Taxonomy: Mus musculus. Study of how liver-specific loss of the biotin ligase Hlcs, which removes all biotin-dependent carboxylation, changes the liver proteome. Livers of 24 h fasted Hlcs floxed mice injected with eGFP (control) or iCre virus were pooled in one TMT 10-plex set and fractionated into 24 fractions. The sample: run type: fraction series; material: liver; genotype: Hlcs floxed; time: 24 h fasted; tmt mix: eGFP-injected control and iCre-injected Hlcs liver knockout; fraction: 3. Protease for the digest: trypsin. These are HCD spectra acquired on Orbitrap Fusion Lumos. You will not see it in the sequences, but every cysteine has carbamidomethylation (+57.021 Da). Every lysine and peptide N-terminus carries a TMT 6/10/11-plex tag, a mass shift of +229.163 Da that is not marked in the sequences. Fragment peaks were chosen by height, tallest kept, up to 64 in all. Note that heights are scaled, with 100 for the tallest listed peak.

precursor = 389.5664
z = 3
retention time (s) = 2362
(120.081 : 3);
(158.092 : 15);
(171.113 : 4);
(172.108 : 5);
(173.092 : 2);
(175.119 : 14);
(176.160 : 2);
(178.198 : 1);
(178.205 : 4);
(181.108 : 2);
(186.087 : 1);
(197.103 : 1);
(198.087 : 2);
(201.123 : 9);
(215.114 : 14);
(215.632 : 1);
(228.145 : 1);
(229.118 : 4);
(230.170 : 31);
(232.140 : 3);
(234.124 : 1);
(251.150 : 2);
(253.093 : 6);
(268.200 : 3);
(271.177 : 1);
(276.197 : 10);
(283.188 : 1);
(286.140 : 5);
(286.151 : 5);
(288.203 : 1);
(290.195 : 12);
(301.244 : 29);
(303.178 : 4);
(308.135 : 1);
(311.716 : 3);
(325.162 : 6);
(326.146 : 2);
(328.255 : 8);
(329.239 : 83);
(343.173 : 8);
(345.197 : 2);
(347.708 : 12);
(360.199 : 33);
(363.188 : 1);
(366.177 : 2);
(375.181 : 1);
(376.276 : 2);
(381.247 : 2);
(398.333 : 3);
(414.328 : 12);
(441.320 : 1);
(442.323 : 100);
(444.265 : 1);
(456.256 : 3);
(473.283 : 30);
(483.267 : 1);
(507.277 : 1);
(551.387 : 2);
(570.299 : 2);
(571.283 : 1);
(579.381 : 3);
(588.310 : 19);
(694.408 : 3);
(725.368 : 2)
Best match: VLHDLGAGR, probability 99%
Modifications: only the fixed ones
Calculated monoisotopic mass: 1165.6770 Da
Error: +0.3 ppm
Backbone bonds with an ion: 8 of 8
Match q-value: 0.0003
Protein: Thymidine phosphorylase (Tymp, Q99N42)
Protein positions: 386-394
Taxon: Mus musculus
Precursor neutral mass: 1165.677 Da
Order not fixed by the main ion series: none
Identified fragments:
y1-NH3: 158.092
internal-LG: 171.113
y1: 175.119
internal-GAG: 186.087
internal-DL-CO: 201.123
y2-NH3: 215.114
internal-DL: 229.118
tag ion: 230.170
y2: 232.140
internal-LH: 251.150
internal-HD: 253.093
internal-DLG: 286.140
y3-NH3: 286.151
b3^2: 290.195
a1: 301.244
y3: 303.178
b1: 329.239
y4-NH3: 343.173
b4^2: 347.708
y4: 360.199
y7^2: 363.188
internal-LHD: 366.177
a2: 414.328
b2: 442.323
y5-NH3: 456.256
y5: 473.283
a3: 551.387
y6-H2O: 570.299
y6-NH3: 571.283
b3: 579.381
y6: 588.310
b4: 694.408
y7: 725.368